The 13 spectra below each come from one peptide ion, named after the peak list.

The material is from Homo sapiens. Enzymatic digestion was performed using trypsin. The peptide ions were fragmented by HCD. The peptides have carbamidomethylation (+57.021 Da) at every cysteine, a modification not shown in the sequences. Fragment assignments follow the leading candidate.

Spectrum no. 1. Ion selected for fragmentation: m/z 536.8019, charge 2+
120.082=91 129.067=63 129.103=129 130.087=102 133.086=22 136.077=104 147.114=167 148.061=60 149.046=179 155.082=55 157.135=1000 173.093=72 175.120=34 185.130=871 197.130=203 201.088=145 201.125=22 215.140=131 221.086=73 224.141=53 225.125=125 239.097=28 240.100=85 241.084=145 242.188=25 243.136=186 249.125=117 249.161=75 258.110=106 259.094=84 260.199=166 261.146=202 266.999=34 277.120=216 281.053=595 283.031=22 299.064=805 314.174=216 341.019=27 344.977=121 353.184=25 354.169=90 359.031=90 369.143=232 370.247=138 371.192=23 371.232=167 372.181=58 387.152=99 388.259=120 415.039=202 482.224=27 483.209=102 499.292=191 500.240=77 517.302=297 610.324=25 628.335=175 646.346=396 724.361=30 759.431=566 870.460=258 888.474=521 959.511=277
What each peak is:
* 147.114 = y1
* 260.199 = y2
* 388.259 = y3
* 517.302 = y4
* 646.346 = y5
* 759.431 = y6
* 888.474 = y7
* 959.511 = y8
* 185.130 = b2
* 314.174 = b3
* 129.103 = y1-H2O
* 130.087 = y1-NH3
* 242.188 = y2-H2O
* 370.247 = y3-H2O
* 371.232 = y3-NH3
* 499.292 = y4-H2O
* 628.335 = y5-H2O
* 870.460 = y7-H2O
* 157.135 = a2
* 173.093 = int AE-CO
* 201.088 = int AE
* 215.140 = int EL-CO
* 225.125 = int EL-H2O
* 240.100 = int EQ-H2O
* 241.084 = int Q(+0.98)E-H2O
* 243.136 = int EL
* 258.110 = int EQ
* 259.094 = int Q(+0.98)E
* 353.184 = int EQL-H2O
* 354.169 = int ELQ(+0.98)-H2O
* 369.143 = int Q(+0.98)EQ-H2O
* 371.192 = int EQL
* 372.181 = int ELQ(+0.98)
* 387.152 = int Q(+0.98)EQ
* 500.240 = int LQ(+0.98)EQ
Proposed peptide: LAELQ(+0.98)EQLK (prob. 0.99)
Mods: deamidation on Q5
Theoretical neutral mass: 1071.5812 Da
Mass error: +7.5 ppm
Residues whose order the peaks leave open: none

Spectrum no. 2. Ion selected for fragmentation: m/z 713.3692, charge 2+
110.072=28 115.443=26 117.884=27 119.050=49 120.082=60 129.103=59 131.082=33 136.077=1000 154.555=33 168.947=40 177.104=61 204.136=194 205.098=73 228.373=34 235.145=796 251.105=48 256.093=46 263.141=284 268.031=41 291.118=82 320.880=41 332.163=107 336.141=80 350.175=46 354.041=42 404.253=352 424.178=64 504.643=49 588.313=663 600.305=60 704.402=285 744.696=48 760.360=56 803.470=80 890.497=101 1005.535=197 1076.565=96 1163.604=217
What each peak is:
* 204.136 = y2
* 404.253 = y4
* 704.402 = y7
* 803.470 = y8
* 890.497 = y9
* 1005.535 = y10
* 1076.565 = y11
* 1163.604 = y12
* 263.141 = b2
* 350.175 = b3
* 129.103 = y1-H2O
* 332.163 = b3-H2O
* 235.145 = a2
* 251.105 = int YS
* 136.077 = imm. Y
Proposed peptide: VYSAN(+0.98)SVNSVSLGK (prob. 0.99)
Mods: deamidation on N5
Theoretical neutral mass: 1424.7147 Da
Mass error: +6.4 ppm
Residues whose order the peaks leave open: V1-Y2, N8-V10, S11-L12, G13-K14

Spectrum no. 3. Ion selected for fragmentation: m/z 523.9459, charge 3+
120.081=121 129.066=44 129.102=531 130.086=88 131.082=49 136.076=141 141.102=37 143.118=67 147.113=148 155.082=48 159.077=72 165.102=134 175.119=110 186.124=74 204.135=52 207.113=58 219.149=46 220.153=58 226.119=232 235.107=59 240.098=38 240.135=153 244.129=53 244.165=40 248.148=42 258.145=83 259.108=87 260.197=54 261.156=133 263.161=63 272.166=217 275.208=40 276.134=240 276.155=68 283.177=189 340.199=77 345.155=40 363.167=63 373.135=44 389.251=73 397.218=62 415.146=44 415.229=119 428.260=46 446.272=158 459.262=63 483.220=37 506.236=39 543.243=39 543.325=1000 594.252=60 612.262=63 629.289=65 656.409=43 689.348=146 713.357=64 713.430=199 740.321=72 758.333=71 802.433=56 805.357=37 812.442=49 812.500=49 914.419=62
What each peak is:
* 147.113 = y1
* 204.135 = y2
* 261.156 = y3
* 131.082 = y3²⁺
* 389.251 = y4
* 446.272 = y5
* 543.325 = y6
* 272.166 = y6²⁺
* 656.409 = y7
* 713.430 = y8
* 812.500 = y9
* 258.145 = b2
* 758.333 = b6
* 914.419 = b8
* 129.102 = y1-H2O
* 130.086 = y1-NH3
* 186.124 = y2-H2O
* 244.129 = y3-NH3
* 240.135 = b2-H2O
* 483.220 = b4-H2O
* 612.262 = b5-H2O
* 740.321 = b6-H2O
* 155.082 = int PG
* 283.177 = int PGK
* 340.199 = int PGKG
* 373.135 = int QDE
* 397.218 = int PGKGG
Proposed peptide: EKQDEQVGLPGKGGK (prob. 0.99)
Mods: none
Theoretical neutral mass: 1568.8158 Da
Mass error: +0.0 ppm
Residues whose order the peaks leave open: E1-K2, Q3-Q6

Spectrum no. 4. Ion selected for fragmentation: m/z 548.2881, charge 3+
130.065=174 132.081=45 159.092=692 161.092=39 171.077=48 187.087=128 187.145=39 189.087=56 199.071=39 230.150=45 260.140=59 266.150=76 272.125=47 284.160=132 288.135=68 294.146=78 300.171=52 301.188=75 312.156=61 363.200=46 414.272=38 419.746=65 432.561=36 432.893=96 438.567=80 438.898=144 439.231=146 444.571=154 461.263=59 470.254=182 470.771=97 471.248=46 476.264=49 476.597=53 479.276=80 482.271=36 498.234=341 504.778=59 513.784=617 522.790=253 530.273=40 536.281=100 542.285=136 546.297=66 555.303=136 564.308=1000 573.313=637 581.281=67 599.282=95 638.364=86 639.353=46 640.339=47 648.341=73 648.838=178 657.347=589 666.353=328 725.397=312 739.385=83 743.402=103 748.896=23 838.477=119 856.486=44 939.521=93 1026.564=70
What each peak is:
* 743.402 = y7
* 856.486 = y8
* 479.276 = y9²⁺
* 522.790 = y10²⁺
* 573.313 = y11²⁺
* 666.353 = y12²⁺
* 444.571 = y12³⁺
* 199.071 = b2
* 312.156 = b3
* 498.234 = b4
* 599.282 = b5
* 230.150 = y2-H2O
* 301.188 = y3-H2O
* 414.272 = y4-H2O
* 638.364 = y6-H2O
* 639.353 = y6-NH3
* 725.397 = y7-H2O
* 363.200 = y7-H2O²⁺
* 838.477 = y8-H2O
* 419.746 = y8-H2O²⁺
* 939.521 = y9-H2O
* 1026.564 = y10-H2O
* 513.784 = y10-H2O²⁺
* 564.308 = y11-H2O²⁺
* 657.347 = y12-H2O²⁺
* 294.146 = b3-H2O
* 171.077 = a2
* 284.160 = a3
* 542.285 = p-H2O³⁺
* 161.092 = int TS-CO
* 189.087 = int TS
* 260.140 = int WT-CO
* 288.135 = int WT
* 300.171 = int IW
* 159.092 = imm. W
Proposed peptide: (-17.03)-QSIWTSTISSHLATK (prob. 0.99)
Mods: cyclisation to pyroglutamate on the N-terminus
Theoretical neutral mass: 1641.8362 Da
Mass error: +3.8 ppm
Residues whose order the peaks leave open: Q1-S2, S9-K15

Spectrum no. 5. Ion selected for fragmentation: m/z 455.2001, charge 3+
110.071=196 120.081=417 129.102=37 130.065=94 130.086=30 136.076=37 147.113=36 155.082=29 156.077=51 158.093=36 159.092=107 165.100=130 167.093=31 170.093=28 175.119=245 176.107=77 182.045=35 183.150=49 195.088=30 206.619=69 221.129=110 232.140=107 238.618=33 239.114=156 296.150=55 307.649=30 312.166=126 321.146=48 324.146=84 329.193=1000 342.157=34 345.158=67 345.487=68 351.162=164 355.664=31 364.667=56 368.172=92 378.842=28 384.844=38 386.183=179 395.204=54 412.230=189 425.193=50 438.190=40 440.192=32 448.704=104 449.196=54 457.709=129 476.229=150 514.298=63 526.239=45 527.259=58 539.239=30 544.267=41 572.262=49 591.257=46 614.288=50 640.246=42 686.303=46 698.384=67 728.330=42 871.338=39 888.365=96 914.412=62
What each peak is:
* 175.119 = y1
* 232.140 = y2
* 329.193 = y3
* 165.100 = y3²⁺
* 476.229 = y4
* 238.618 = y4²⁺
* 591.257 = y5
* 386.183 = b3
* 572.262 = b4
* 686.303 = b5
* 888.365 = b7
* 158.093 = y1-NH3
* 312.166 = y3-NH3
* 412.230 = y4-CH4SO
* 206.619 = y4-CH4SO²⁺
* 527.259 = y5-CH4SO
* 614.288 = y6-CH4SO
* 728.330 = y7-CH4SO
* 914.412 = y8-CH4SO
* 368.172 = b3-H2O
* 871.338 = b7-NH3
* 221.129 = a2
* 544.267 = a4
* 449.196 = p-H2O³⁺
* 155.082 = int PG
* 239.114 = int TH
* 296.150 = int HW-CO
* 324.146 = int HW
* 425.193 = int THW
* 438.190 = int HWN
* 539.239 = int THWN
* 110.071 = imm. H
* 120.081 = imm. F
* 159.092 = imm. W
Proposed peptide: FTHWNSDM(+15.99)PGR (prob. 0.99)
Mods: oxidation on M8
Theoretical neutral mass: 1362.5775 Da
Mass error: +0.7 ppm
Residues whose order the peaks leave open: F1-H3

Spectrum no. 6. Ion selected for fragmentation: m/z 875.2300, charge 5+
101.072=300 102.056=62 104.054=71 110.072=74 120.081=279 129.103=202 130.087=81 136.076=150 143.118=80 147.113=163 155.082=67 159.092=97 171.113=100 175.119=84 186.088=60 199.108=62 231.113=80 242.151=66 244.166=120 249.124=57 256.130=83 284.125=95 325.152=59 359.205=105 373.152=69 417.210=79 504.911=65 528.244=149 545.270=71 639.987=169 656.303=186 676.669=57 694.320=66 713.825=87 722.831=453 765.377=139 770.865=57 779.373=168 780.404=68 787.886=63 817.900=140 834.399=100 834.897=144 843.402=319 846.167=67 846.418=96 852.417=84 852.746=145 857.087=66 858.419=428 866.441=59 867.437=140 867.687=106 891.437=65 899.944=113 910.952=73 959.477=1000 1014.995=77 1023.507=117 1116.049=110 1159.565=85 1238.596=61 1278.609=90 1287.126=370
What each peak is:
* 175.119 = y1
* 817.900 = y13²⁺
* 867.437 = y14²⁺
* 910.952 = y15²⁺
* 959.477 = y16²⁺
* 639.987 = y16³⁺
* 1023.507 = y17²⁺
* 1116.049 = y19²⁺
* 1159.565 = y20²⁺
* 1238.596 = y22²⁺
* 1287.126 = y23²⁺
* 858.419 = y23³⁺
* 199.108 = b2
* 780.404 = b7
* 694.320 = b13²⁺
* 722.831 = b14²⁺
* 779.373 = b15²⁺
* 843.402 = b16²⁺
* 899.944 = b17²⁺
* 1014.995 = y17-NH3²⁺
* 1278.609 = y23-NH3²⁺
* 713.825 = b14-H2O²⁺
* 770.865 = b15-NH3²⁺
* 834.399 = b16-H2O²⁺
* 834.897 = b16-NH3²⁺
* 891.437 = b17-NH3²⁺
* 171.113 = a2
* 155.082 = int PG
* 186.088 = int GQ
* 242.151 = int IQ
* 256.130 = int PGT
* 528.244 = int PGTSGQ
* 101.072 = imm. Q
* 102.056 = imm. E
* 104.054 = imm. M
* 110.072 = imm. H
* 120.081 = imm. F
* 136.076 = imm. Y
Proposed peptide: TPFVTHPGYDTGNGIQLPGTSGQQPSVGQQMIFEEHGFRR as its M+1 isotope (prob. 0.90)
Mods: none
Theoretical neutral mass: 4370.0927 Da
Residues whose order the peaks leave open: T1-P2, F3-P7, G8-N13, G19-T20, G22-Q23, G28-R39

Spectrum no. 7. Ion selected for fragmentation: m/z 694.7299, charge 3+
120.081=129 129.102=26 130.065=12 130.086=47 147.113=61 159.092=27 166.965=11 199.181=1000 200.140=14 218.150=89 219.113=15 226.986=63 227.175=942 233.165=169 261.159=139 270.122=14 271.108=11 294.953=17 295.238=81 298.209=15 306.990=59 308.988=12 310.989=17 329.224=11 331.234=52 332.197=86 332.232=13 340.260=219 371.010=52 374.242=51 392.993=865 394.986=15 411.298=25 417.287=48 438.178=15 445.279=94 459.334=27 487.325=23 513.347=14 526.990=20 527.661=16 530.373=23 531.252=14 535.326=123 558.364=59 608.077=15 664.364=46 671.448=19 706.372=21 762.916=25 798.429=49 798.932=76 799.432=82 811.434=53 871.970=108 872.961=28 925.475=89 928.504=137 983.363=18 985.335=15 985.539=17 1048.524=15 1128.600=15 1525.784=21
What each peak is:
* 147.113 = y1
* 218.150 = y2
* 331.234 = y3
* 535.326 = y5
* 664.364 = y6
* 811.434 = y7
* 925.475 = y8
* 706.372 = y12²⁺
* 762.916 = y13²⁺
* 798.429 = y14²⁺
* 871.970 = y15²⁺
* 928.504 = y16²⁺
* 227.175 = b2
* 340.260 = b3
* 487.325 = b4
* 558.364 = b5
* 671.448 = b6
* 129.102 = y1-H2O
* 130.086 = y1-NH3
* 200.140 = y2-H2O
* 199.181 = a2
* 459.334 = a4
* 530.373 = a5
* 219.113 = int FA
* 233.165 = int LF-CO
* 261.159 = int LF
* 332.197 = int LFA
* 374.242 = int LLF
* 445.279 = int LLFA
* 120.081 = imm. F
* 798.932 = y14²⁺+i
* 799.432 = y14²⁺+2i
Proposed peptide: LLLFAIQRTTNFEGFLAK (prob. 0.99)
Mods: none
Theoretical neutral mass: 2081.1673 Da
Mass error: +0.3 ppm
Residues whose order the peaks leave open: Q7-T10, G14-F15

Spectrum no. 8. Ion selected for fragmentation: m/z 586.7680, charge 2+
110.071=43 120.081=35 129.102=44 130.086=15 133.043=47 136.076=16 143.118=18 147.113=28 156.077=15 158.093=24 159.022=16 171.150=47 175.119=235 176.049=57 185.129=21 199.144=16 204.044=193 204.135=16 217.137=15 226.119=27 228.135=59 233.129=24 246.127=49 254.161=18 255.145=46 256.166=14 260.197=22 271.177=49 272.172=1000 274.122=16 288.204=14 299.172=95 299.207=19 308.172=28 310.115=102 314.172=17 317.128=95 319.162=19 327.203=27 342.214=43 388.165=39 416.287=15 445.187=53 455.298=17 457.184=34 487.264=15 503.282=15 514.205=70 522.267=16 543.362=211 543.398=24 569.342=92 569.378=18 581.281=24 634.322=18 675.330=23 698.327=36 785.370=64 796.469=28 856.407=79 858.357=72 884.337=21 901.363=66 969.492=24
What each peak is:
* 175.119 = y1
* 272.172 = y2
* 581.281 = y5
* 785.370 = y7
* 856.407 = y8
* 969.492 = y9
* 204.044 = b1
* 317.128 = b2
* 388.165 = b3
* 445.187 = b4
* 901.363 = b8
* 158.093 = y1-NH3
* 254.161 = y2-H2O
* 255.145 = y2-NH3
* 176.049 = a1
* 185.129 = int IA
* 310.115 = int HGD
* 457.184 = int FHGD
* 110.071 = imm. H
* 120.081 = imm. F
* 133.043 = imm. C(cam)
Proposed peptide: (+43.01)-CIAGFHGDPR (prob. 0.99)
Mods: carbamylation on the N-terminus
Theoretical neutral mass: 1171.5193 Da
Mass error: +1.8 ppm
Residues whose order the peaks leave open: H6-D8

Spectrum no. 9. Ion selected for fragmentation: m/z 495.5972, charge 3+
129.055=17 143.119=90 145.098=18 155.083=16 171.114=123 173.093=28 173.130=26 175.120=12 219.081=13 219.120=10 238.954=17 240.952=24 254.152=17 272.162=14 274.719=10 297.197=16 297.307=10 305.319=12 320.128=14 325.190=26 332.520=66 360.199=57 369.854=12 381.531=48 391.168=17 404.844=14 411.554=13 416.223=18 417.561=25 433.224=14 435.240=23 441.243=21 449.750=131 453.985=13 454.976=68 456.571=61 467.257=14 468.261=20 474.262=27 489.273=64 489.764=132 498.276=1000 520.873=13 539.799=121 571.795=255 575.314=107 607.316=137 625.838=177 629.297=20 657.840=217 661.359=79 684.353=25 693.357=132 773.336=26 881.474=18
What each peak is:
* 175.120 = y1
* 416.223 = y4
* 449.750 = y9²⁺
* 498.276 = y10²⁺
* 571.795 = y11²⁺
* 607.316 = y12²⁺
* 657.840 = y13²⁺
* 693.357 = y14²⁺
* 171.114 = b2
* 272.162 = b3
* 881.474 = y9-NH3
* 489.273 = y10-H2O²⁺
* 489.764 = y10-NH3²⁺
* 539.799 = y11-CH4SO²⁺
* 575.314 = y12-CH4SO²⁺
* 625.838 = y13-CH4SO²⁺
* 661.359 = y14-CH4SO²⁺
* 684.353 = y14-H2O²⁺
* 254.152 = b3-H2O
* 325.190 = b4-H2O
* 143.119 = a2
* 474.262 = p-CH4SO³⁺
* 145.098 = int AT-CO
* 155.083 = int PG
* 173.093 = int AT
* 219.081 = int AM(+15.99)
* 320.128 = int TAM(+15.99)
* 391.168 = int ATAM(+15.99)
Proposed peptide: VATAM(+15.99)PPGTARPGSR (prob. 0.99)
Mods: oxidation on M5
Theoretical neutral mass: 1483.7565 Da
Mass error: +8.9 ppm
Residues whose order the peaks leave open: P7-R11, P12-S14

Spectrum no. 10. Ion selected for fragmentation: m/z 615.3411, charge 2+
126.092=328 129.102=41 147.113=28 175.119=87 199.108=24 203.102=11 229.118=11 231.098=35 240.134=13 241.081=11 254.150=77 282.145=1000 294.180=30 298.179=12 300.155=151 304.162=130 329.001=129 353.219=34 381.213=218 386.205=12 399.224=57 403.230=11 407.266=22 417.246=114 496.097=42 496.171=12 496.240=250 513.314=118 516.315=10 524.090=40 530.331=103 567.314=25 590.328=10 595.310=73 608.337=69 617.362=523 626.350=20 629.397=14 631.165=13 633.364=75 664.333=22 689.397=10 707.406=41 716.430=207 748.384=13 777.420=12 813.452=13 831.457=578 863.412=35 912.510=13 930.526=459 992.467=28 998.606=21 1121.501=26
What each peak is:
* 175.119 = y1
* 304.162 = y2
* 417.246 = y3
* 530.331 = y4
* 617.362 = y5
* 716.430 = y6
* 831.457 = y7
* 930.526 = y8
* 300.155 = b2
* 399.224 = b3
* 813.452 = y7-H2O
* 912.510 = y8-H2O
* 282.145 = b2-H2O
* 381.213 = b3-H2O
* 496.240 = b4-H2O
* 595.310 = b5-H2O
Proposed peptide: (+42.01)-EKVDVSLIER (prob. 0.98)
Mods: acetylation on the N-terminus
Theoretical neutral mass: 1228.6663 Da
Mass error: +1.1 ppm
Residues whose order the peaks leave open: E1-K2

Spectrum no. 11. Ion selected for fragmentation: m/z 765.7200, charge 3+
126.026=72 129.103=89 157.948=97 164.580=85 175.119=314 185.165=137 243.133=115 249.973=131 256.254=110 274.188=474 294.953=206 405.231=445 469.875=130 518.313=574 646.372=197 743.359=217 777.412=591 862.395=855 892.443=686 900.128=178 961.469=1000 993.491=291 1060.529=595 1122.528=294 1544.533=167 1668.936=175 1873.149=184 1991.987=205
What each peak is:
* 175.119 = y1
* 274.188 = y2
* 405.231 = y3
* 518.313 = y4
* 646.372 = y5
* 777.412 = y6
* 892.443 = y7
* 993.491 = y8
* 1122.528 = y9
* 862.395 = b7
* 961.469 = b8
* 1060.529 = b9
* 243.133 = int EL
Proposed peptide: KDFDELNVVIETDMQIMVR (prob. 0.99)
Mods: none
Theoretical neutral mass: 2294.1287 Da
Mass error: +4.1 ppm
Residues whose order the peaks leave open: K1-N7

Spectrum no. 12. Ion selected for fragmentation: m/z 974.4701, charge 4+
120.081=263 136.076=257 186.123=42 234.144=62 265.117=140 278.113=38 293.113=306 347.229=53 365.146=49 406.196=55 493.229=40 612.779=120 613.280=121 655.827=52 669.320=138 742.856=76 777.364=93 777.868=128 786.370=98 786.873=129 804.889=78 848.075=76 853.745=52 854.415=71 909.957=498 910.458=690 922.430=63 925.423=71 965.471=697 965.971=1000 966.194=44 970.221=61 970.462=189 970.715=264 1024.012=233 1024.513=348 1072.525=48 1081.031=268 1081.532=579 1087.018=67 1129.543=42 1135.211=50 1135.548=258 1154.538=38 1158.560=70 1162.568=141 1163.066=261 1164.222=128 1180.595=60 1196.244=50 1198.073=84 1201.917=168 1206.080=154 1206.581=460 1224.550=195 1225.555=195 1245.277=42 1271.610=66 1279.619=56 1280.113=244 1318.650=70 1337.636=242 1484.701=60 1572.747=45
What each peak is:
* 234.144 = y2
* 347.229 = y3
* 1180.595 = y10
* 804.889 = y13²⁺
* 909.957 = y15²⁺
* 1024.012 = y17²⁺
* 1081.031 = y18²⁺
* 1162.568 = y19²⁺
* 1206.080 = y20²⁺
* 1279.619 = y21²⁺
* 293.113 = b2
* 406.196 = b3
* 493.229 = b4
* 1224.550 = b10
* 612.779 = b10²⁺
* 1337.636 = b11
* 669.320 = b11²⁺
* 1484.701 = b12
* 742.856 = b12²⁺
* 786.370 = b13²⁺
* 965.971 = y16-NH3²⁺
* 1072.525 = y18-NH3²⁺
* 777.364 = b13-H2O²⁺
* 265.117 = a2
* 970.221 = p-NH3⁴⁺
* 278.113 = int YN
* 365.146 = int SYN
* 120.081 = imm. F
* 136.076 = imm. Y
* 613.280 = b10²⁺+i
* 777.868 = b13-H2O²⁺+i
* 786.873 = b13²⁺+i
* 910.458 = y15²⁺+i
* 1024.513 = y17²⁺+i
* 1081.532 = y18²⁺+i
* 1163.066 = y19²⁺+i
* 1225.555 = b10+i
Proposed peptide: YEISPDREYALFSYNVEPIYQHSYTGYYVLSK (prob. 0.90)
Mods: none
Theoretical neutral mass: 3893.8465 Da
Mass error: +1.2 ppm
Residues whose order the peaks leave open: Y1-E2, P5-A10, V16-E17, P18-I19, Y20-H22, S23-V29, S31-K32

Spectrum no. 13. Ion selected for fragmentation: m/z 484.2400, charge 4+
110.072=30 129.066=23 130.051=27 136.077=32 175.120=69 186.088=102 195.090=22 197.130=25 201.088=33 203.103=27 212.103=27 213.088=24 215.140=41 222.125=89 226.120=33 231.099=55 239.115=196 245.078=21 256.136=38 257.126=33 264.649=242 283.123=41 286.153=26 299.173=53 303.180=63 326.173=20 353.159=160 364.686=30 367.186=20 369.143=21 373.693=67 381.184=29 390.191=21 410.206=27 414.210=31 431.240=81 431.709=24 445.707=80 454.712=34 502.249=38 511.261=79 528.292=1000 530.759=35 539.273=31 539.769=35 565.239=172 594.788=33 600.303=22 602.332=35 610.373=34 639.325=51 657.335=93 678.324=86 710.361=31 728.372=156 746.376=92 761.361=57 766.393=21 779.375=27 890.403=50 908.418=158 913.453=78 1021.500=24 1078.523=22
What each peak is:
* 175.120 = y1
* 303.180 = y2
* 431.240 = y3
* 528.292 = y4
* 264.649 = y4²⁺
* 657.335 = y5
* 728.372 = y6
* 364.686 = y6²⁺
* 913.453 = y8
* 239.115 = b2
* 353.159 = b3
* 565.239 = b5
* 283.123 = b5²⁺
* 678.324 = b6
* 779.375 = b7
* 390.191 = b7²⁺
* 908.418 = b8
* 454.712 = b8²⁺
* 1021.500 = b9
* 1078.523 = b10
* 539.769 = b10²⁺
* 286.153 = y2-NH3
* 414.210 = y3-NH3
* 256.136 = y4-NH3²⁺
* 639.325 = y5-H2O
* 710.361 = y6-H2O
* 761.361 = b7-H2O
* 381.184 = b7-H2O²⁺
* 890.403 = b8-H2O
* 445.707 = b8-H2O²⁺
* 502.249 = b9-H2O²⁺
* 530.759 = b10-H2O²⁺
* 594.788 = b11-H2O²⁺
* 186.088 = int GQ
* 197.130 = int LT-H2O
* 201.088 = int AE
* 203.103 = int TE-CO
* 212.103 = int NP
* 213.088 = int PD
* 215.140 = int LT
* 226.120 = int PQ
* 231.099 = int TE
* 257.126 = int QQ
* 299.173 = int LGQ
* 326.173 = int PDL
* 110.072 = imm. H
Proposed peptide: THNPDLTELGQAEPQQR (prob. 0.90)
Mods: none
Theoretical neutral mass: 1932.9290 Da
Mass error: +1.0 ppm
Residues whose order the peaks leave open: T1-H2, P4-D5